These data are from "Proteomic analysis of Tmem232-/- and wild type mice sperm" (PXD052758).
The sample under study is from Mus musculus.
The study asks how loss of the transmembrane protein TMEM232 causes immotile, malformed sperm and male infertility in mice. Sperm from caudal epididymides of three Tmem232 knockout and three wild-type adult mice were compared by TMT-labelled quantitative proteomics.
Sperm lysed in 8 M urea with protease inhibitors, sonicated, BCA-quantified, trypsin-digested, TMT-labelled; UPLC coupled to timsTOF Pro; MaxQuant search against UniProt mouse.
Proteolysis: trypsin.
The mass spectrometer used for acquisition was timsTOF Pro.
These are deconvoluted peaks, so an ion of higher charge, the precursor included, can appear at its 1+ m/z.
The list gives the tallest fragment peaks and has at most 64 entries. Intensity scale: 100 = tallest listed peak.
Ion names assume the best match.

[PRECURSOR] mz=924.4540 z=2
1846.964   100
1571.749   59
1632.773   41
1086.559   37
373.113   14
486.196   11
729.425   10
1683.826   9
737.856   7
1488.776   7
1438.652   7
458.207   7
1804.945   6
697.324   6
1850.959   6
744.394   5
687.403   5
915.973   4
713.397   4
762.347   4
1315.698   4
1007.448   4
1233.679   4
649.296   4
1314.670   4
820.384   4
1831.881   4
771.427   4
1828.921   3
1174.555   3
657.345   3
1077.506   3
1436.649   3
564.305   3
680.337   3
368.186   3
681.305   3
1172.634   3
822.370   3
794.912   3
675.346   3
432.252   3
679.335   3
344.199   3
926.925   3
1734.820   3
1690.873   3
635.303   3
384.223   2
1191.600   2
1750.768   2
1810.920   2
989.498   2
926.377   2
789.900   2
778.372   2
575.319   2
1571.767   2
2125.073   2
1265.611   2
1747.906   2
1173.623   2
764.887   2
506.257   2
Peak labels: y6 at 713.397; y8 at 989.498; y9 at 1086.559; y11 at 1314.670; y12²⁺ at 737.856; y13 at 1571.749; b6 at 762.347; y3-NH3 at 368.186
What it could be:
1) YIPC[Carbamidomethyl]DIPFENLTTHK: 0.90
Monoisotopic mass: 1846.8924 Da; Intensity explained: 25%; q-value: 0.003; Protein match: Stabilizer of axonemal microtubules 1 (Saxo1, B1AXP3); Protein positions: 229-243; Observed mass: 1846.893 Da; Residues the ladder does not order: Y1-I2, D5-I6, F8-E9, N10-K15